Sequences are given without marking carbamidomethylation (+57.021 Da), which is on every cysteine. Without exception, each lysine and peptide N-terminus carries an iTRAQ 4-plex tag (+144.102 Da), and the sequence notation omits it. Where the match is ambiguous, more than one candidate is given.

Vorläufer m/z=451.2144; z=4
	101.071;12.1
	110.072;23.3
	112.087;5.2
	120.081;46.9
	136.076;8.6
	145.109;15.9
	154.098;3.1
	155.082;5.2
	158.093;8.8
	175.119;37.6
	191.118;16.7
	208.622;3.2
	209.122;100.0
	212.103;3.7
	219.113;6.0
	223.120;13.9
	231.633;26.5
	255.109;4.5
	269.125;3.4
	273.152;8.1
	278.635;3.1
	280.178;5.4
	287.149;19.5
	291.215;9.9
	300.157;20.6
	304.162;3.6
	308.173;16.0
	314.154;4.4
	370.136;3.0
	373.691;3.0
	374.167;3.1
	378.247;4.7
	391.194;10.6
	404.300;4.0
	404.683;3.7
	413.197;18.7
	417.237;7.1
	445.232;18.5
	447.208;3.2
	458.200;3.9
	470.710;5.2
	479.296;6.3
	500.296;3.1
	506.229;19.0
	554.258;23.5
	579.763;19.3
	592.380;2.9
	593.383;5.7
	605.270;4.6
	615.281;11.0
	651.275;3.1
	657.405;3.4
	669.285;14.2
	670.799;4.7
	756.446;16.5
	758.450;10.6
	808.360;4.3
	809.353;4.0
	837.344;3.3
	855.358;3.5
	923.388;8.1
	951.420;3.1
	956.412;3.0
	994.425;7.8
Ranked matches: {"YHQAFADRDYSER": "confident, 99%"}
Formula: C76[13C]3H112N23[15N]O25
Taxon: Mus musculus
Neutral mass: 1800.828 Da
Peak identities: 101.071 -> imm. Q; 110.072 -> imm. H; 112.087 -> imm. R-NH3; 120.081 -> imm. F; 136.076 -> imm. Y; 145.109 -> tag ion; 158.093 -> y1-NH3; 175.119 -> y1; 191.118 -> internal-AF-CO; 219.113 -> internal-AF; 223.120 -> b2^2; 278.635 -> b3-NH3^2; 280.178 -> a1; 287.149 -> b3^2; 304.162 -> y2; 308.173 -> b1; 314.154 -> b4-NH3^2; 374.167 -> y3-NH3; 391.194 -> y3; 404.683 -> y6-NH3^2; 413.197 -> y6^2; 417.237 -> a2; 445.232 -> b2; 458.200 -> internal-ADRD; 470.710 -> y7^2; 506.229 -> y8^2; 554.258 -> y4; 579.763 -> y9^2; 615.281 -> y10^2; 651.275 -> y5-H2O; 669.285 -> y5; 670.799 -> y11-NH3^2; 808.360 -> y6-NH3; 923.388 -> y7-NH3; 994.425 -> y8-NH3

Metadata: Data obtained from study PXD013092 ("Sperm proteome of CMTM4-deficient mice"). The sample derives from Mus musculus. Sample conditions: material: sperm; itraq mix: Cmtm4 knockout and wild type. The peptides come from proteins digested with trypsin. The mass spectrometer was Q Exactive.